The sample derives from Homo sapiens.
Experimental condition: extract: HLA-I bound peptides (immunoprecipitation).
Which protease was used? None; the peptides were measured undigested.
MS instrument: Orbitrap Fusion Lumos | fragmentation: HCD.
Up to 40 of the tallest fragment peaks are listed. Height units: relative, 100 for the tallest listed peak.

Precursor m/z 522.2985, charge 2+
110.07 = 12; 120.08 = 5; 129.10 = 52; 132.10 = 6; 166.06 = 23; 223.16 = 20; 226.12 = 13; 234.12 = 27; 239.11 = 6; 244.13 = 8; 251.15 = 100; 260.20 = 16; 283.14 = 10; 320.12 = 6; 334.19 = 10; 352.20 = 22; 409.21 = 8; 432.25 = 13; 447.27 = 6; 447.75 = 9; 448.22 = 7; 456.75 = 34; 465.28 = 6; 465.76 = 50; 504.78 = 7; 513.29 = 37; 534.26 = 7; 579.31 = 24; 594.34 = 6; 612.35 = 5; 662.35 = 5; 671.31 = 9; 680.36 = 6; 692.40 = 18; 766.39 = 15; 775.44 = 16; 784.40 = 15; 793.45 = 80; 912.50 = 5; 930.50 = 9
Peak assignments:
| m/z | ion |
|---|---|
| 251.15 | b_2+ |
| 793.45 | y_7+ |
| 465.76 | y_8++ |
| 513.29 | parent-H2O++ |
| 456.75 | b_8++ |
| 579.31 | y_5+ |
| 352.20 | b_3+ |
| 223.16 | a_2+ |
| 692.40 | y_6+ |
| 260.20 | y_2+ |
| 775.44 | y_7-H2O+ |
| 784.40 | b_7+ |
| 766.39 | b_7-H2O+ |
| 432.25 | y_4+ |
| 110.07 | immonium H |
| 334.19 | b_3-H2O+ |
| 447.75 | b_8-H2O++ |
| 930.50 | y_8+ |
| 244.13 | int(DK) |
| 448.22 | int(FGDK) |
| 594.34 | b_5-H2O+ |
| 447.27 | b_4-H2O+ |
| 239.11 | int(HT) |
| 465.28 | b_4+ |
| 132.10 | y_1+ |
| 320.12 | int(FGD) |
| 612.35 | b_5+ |
| 912.50 | b_8+ |
| 120.08 | immonium F |
ID: LHTLFGDKL - 0.99
Error: +1.3 ppm | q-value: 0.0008